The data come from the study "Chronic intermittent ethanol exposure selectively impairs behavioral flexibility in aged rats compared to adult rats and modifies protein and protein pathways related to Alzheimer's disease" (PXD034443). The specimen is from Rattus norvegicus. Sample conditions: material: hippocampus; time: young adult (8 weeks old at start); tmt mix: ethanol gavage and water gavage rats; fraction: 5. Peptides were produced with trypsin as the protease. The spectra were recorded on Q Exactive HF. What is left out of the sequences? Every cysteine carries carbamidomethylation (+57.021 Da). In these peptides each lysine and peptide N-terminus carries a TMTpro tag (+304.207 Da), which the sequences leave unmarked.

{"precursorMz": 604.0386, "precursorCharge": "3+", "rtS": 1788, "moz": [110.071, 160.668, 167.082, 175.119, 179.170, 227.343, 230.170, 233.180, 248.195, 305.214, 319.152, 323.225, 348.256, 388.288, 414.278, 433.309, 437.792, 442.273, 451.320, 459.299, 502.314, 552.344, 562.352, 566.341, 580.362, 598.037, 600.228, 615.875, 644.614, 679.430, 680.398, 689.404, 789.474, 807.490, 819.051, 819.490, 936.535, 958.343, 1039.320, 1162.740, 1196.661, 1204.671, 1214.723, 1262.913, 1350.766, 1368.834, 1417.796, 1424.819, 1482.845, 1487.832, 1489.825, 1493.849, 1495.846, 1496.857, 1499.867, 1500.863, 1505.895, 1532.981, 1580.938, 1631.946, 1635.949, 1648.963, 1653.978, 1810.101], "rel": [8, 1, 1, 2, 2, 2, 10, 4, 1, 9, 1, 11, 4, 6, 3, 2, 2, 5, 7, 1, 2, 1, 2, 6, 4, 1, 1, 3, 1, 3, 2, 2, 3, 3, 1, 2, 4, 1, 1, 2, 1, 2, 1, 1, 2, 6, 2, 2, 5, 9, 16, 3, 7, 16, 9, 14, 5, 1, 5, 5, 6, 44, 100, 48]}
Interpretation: HKEQVEK
Confidence: fairly high, 90%
Modified residues: only the fixed ones | Chemical formula: C62[13C]21H139N15[15N]6O22 | Intensity explained: 28% | Bonds covered: 6 of 6 | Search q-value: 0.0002 | Residues whose order the peaks leave open: none
Annotation: {"1810.10": "precursor", "305.21": "cleaved tag", "110.07": "imm H", "451.32": "y1", "1368.83": "y6", "566.34": "b4(2+)", "442.27": "b1", "936.54": "y5", "580.36": "y2", "807.49": "y4", "789.47": "y4-H2O", "679.43": "y3", "414.28": "a1", "615.88": "b5(2+)", "437.79": "b2(2+)", "502.31": "b3(2+)", "680.40": "b6(2+)", "562.35": "y2-H2O", "433.31": "y1-H2O", "598.04": "precursor-H2O(3+)"}